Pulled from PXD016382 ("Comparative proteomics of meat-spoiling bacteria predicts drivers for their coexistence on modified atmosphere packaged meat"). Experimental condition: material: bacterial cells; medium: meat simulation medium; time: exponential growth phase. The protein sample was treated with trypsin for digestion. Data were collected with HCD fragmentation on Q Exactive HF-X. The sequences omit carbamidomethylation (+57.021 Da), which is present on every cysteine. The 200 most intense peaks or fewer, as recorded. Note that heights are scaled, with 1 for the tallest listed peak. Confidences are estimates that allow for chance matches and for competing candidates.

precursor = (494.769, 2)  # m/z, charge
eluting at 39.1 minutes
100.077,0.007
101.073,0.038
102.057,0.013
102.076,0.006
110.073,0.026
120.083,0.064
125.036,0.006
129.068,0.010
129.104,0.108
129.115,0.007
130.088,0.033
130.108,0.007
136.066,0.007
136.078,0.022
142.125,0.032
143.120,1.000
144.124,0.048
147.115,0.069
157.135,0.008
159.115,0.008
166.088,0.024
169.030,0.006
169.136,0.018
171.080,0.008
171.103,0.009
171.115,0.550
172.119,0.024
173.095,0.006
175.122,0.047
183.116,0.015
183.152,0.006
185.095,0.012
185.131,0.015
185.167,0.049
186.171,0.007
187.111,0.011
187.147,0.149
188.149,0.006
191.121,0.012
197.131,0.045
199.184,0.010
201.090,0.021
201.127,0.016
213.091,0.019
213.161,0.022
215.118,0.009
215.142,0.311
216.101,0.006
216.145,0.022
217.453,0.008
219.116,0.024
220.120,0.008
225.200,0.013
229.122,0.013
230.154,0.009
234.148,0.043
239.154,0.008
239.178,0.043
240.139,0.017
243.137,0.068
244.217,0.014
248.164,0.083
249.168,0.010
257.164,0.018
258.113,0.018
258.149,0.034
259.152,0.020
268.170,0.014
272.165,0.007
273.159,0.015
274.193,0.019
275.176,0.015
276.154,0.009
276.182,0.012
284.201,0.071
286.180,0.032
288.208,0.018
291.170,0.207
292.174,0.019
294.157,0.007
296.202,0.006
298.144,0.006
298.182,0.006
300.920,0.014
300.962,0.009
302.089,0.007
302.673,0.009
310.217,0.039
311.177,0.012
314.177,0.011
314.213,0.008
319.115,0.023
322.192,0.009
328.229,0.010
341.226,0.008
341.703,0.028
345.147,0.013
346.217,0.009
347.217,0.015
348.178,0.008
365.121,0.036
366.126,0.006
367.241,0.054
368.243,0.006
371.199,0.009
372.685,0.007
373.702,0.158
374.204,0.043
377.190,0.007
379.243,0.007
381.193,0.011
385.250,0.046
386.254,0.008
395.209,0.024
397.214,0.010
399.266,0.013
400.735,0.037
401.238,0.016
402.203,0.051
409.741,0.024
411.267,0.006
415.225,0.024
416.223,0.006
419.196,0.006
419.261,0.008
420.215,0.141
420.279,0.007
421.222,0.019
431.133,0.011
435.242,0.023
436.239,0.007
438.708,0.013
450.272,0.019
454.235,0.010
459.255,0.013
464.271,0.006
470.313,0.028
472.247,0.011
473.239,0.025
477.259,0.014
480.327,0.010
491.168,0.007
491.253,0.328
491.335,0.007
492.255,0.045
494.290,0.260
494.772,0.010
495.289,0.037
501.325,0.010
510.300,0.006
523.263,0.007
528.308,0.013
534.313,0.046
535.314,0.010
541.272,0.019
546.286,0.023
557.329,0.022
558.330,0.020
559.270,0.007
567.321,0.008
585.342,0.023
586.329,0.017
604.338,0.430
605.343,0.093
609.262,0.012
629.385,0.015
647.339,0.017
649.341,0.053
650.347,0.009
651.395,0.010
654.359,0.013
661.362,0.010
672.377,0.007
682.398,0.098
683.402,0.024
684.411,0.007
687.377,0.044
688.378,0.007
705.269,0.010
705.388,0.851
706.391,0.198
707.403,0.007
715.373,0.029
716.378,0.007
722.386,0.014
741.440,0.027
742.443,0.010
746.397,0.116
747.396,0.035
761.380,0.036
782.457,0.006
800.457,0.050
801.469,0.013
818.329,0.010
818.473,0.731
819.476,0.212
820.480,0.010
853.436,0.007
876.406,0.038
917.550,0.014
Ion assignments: y1 = 175.122, y2 = 288.208, y3 = 435.242, y4 = 534.313, y5 = 649.341, y6 = 746.397, y6^2 = 373.702, b2 = 243.137, y4-CH4SO = 470.313, y5-CH4SO = 585.342, y6-CH4SO = 682.398, y6-CH4SO^2 = 341.703, a2 = 215.142, immonium E = 102.057, immonium R = 129.115, a2 iso1 = 216.145, y6^2 iso1 = 374.204, y4 iso1 = 535.314, y5 iso1 = 650.347, y6-CH4SO iso1 = 683.402, y6-CH4SO iso2 = 684.411, y6 iso1 = 747.396
Top candidate: IEPDVM(ox)IR [strong]
Chemical formula: C42H73N11O14S
Calculated mass: 987.5059 Da
Bond coverage: 6 of 7
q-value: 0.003
Species: Brochothrix thermosphacta
Precursor neutral mass: 987.523 Da
Likely also present: AVITLAEGSK, 2+, precursor 494.79. Ions: y1 = 147.115, b2 = 171.115, y2 = 234.148, b3 = 284.201, y3 = 291.170, b4 = 385.250, y4 = 420.215, y5 = 491.253, y6 = 604.338, y7 = 705.388, y8 = 818.473